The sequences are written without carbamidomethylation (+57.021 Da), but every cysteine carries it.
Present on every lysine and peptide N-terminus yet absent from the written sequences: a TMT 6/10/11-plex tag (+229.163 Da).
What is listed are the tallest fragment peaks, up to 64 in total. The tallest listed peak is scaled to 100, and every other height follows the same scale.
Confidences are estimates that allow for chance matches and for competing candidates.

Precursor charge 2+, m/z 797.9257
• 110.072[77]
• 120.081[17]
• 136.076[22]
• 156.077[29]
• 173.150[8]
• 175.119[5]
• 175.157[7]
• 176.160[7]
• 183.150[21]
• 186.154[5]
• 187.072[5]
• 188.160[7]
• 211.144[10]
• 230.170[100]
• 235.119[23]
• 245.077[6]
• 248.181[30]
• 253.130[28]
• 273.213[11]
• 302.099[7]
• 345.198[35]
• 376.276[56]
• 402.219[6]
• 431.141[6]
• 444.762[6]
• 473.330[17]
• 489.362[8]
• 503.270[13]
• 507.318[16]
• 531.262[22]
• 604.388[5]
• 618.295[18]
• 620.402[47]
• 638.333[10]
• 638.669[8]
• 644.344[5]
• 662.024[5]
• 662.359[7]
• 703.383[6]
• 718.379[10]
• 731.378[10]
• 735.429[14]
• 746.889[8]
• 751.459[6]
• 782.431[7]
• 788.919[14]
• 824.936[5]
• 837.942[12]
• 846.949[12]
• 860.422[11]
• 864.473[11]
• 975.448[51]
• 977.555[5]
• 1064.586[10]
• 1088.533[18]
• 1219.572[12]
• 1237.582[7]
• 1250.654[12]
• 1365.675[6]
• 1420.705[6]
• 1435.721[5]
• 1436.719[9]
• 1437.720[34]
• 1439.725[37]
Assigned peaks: 230.17 tag ion, 345.20 b1, 376.28 y1, 402.22 b2, 503.27 a3, 507.32 y2, 531.26 b3, 618.30 b4, 620.40 y3, 703.38 a5, 731.38 b5, 735.43 y4, 788.92 parent-H2O^2, 860.42 b6, 864.47 y5, 975.45 b7, 977.56 y6, 1064.59 y7, 1088.53 b8, 1219.57 b9, 1250.65 y9
Call: DGESLEDLMK
Confidence: firm, 99%
Chemical formula: C62[13C]8H117N13[15N]2O24S
Theoretical neutral mass: 1593.8326 Da
Precursor error: +2.7 ppm
Explained intensity: 46%
Neutral mass: 1593.837 Da

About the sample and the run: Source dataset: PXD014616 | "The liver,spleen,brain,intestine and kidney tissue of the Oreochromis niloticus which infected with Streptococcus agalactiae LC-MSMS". The analysed material came from Oreochromis niloticus niloticus. Tissue lysis in urea/SDS, reduction, alkylation, trypsin digestion, TMT labelling, pooling, high-pH reversed-phase fractionation, then nanoLC C18 with Q Exactive MS/MS (m/z 350-1300). Experimental condition: fraction: 5. The proteins had been digested by trypsin. Fragmentation by HCD; spectra measured on Q Exactive.